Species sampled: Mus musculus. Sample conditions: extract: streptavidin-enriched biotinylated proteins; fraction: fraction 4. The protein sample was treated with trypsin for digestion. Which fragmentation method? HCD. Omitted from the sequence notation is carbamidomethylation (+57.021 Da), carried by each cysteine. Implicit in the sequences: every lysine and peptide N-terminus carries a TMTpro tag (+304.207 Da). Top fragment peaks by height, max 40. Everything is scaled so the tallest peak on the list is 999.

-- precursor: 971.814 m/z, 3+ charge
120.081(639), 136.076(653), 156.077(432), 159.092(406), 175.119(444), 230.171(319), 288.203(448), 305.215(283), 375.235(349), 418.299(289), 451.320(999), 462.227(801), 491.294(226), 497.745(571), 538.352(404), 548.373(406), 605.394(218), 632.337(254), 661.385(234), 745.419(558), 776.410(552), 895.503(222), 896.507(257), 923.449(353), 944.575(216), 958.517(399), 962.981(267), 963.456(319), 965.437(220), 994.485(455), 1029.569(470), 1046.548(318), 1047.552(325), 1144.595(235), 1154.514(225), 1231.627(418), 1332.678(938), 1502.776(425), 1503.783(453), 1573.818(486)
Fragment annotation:
175.12  y1 +R
288.20  y2 +L
632.34  y5 +TNE
745.42  y6 +L
1029.57  y9 +ANV
1144.60  y10 +D
1231.63  y11 +S
1332.68  y12 +T
1502.78  y14 +GI
1573.82  y15 +A
418.30  b1 +L
661.39  b3 +NE
776.41  b4 +D
923.45  b5 +M[Oxidation]
994.49  b6 +A
1154.51  b7 +C
305.22  intact tag
1503.78  y14 isotope
First choice: LNEDM[Oxidation]ACSVAGITSDANVLTNELR, probability 99%
Monoisotopic mass: 2912.4180 Da; Explained intensity: 46%; Bonds covered: 16 of 23; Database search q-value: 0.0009; Species: Mus musculus; Neutral mass: 2912.420 Da